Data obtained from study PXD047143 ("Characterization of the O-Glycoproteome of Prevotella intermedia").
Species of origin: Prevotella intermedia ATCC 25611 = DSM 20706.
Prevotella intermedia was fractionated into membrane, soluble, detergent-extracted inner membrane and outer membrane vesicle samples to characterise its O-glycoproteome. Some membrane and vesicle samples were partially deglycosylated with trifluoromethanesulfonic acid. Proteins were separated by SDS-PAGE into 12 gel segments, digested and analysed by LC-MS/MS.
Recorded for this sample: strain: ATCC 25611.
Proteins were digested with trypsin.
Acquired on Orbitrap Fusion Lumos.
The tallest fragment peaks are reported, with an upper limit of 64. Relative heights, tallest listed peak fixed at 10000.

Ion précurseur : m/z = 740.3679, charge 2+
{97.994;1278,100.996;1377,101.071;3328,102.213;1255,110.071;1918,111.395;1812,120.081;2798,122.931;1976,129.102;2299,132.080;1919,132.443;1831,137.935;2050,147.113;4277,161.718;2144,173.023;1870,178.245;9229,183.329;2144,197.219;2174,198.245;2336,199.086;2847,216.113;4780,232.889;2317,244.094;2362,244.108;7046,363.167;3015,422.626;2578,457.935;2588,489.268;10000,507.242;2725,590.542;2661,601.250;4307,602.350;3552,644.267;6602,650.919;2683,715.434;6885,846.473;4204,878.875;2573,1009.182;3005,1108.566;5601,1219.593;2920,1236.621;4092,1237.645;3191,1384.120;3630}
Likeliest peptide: GWQDFMLIGGEVK, probability 0.99
Chemical formula: C68H102N16O19S; Precursor error: -1.0 ppm; Intensity explained: 44%; Protein match: Uncharacterized protein (CUB97_08005, A0A2D3M5J7); Protein positions: 395-407; Taxon: Prevotella intermedia; Residues whose order the peaks leave open: G1-W2, D4-F5, G9-V12
Fragment annotation: y5 = 489.268, b2 = 244.108, y7 = 715.434, y10 = 1108.566, a2 = 216.113, y1 = 147.113, y8 = 846.473, y11 = 1236.621, y6 = 602.350, imm(Q) = 101.071, y11-NH3 = 1219.593, imm(F) = 120.081, int(GGE) = 244.094, y1-H2O = 129.102